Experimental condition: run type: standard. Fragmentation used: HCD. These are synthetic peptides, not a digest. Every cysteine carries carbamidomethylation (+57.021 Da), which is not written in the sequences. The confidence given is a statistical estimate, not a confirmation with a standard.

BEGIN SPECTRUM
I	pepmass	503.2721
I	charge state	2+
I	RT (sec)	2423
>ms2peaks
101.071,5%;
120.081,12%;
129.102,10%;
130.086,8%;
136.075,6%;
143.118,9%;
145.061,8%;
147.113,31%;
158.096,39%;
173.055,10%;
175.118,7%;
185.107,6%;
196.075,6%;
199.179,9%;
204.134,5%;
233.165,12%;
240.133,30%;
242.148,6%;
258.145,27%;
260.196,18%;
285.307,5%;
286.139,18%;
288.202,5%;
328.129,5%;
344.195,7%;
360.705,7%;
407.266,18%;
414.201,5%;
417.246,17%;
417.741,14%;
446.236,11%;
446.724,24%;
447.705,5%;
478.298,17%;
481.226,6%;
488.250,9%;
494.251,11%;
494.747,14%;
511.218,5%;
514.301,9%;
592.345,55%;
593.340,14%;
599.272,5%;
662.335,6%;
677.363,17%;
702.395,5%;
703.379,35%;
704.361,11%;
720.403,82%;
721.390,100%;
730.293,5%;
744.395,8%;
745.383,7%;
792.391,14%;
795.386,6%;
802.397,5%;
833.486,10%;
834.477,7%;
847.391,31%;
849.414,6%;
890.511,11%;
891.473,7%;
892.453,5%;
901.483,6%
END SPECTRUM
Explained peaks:
immonium Q	101.071
immonium F	120.081
y1-H2O	129.102
y1-NH3	130.086
a2	145.061
y1	147.113
b2	173.055
int. IQ	242.148
a3	258.145
y2	260.196
b3	286.139
y6 2+	360.705
y3	407.266
b4	414.201
y7 2+	417.246
int. NAFL	446.236
y4	478.298
b5-NH3	511.218
y5	592.345
b6	599.272
y6-NH3	703.379
y6	720.403
y7	833.486
y8	890.511
Interpretation: DGIQNAFLK, probability 99%
Chemical formula: C45H72N12O14
Monoisotopic mass: 1004.5291 Da
Share of listed intensity explained: 46%
Cleavages seen: 8 of 8